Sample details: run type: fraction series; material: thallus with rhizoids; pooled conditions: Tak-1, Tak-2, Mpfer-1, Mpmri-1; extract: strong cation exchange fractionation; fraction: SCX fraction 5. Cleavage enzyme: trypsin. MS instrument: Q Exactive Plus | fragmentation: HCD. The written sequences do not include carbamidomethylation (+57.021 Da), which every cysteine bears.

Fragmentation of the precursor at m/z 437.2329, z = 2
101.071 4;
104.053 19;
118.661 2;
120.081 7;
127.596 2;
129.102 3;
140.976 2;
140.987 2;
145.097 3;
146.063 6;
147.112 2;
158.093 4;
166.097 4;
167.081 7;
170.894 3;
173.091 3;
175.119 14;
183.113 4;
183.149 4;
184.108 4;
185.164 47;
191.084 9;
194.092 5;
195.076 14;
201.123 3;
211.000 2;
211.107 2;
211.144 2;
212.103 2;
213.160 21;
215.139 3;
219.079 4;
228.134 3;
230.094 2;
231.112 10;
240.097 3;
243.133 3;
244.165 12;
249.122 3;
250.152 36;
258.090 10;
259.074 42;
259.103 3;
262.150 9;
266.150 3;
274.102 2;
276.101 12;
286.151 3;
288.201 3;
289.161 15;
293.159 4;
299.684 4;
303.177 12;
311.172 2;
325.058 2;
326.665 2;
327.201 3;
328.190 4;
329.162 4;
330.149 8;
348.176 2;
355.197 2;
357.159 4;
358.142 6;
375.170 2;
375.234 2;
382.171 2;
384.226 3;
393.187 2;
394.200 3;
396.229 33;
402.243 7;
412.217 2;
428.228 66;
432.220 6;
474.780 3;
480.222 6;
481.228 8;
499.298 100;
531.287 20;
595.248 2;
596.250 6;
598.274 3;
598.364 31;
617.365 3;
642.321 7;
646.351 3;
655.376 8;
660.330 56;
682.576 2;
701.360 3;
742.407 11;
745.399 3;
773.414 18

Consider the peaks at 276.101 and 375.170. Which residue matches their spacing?
The difference is 99.069, which corresponds to valine (V), residue mass 99.068.

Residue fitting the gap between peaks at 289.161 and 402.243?
A difference of 113.082 is observed; it matches leucine or isoleucine (L/I), residue mass 113.084.

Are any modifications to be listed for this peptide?
Yes, report oxidation on M2.

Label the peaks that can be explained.
a1 101.071
imm. M 104.053
y1-NH3 158.093
y1 175.119
int PL-CO 183.149
int PL 211.144
b2-CH4SO 212.103
int LGG 228.134
y5++ 250.152
b2-H2O 258.090
b2-NH3 259.074
b2 276.101
y3 289.161
y6++ 299.684
b3-CH4SO 311.172
b3-H2O 357.159
b3-NH3 358.142
b3 375.170
y4 402.243
prec-H2O++ 428.228
y5 499.298
y6 598.364
b6 642.321
y7 745.399

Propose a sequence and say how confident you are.
- QM(+15.99)VPLGGR, firm
Another precursor seems to contribute: VLEVEQR (2+, m/z 436.75): b2 213.160, y2 303.177, y3 432.220, y4 531.287, y5 660.330, y6 773.414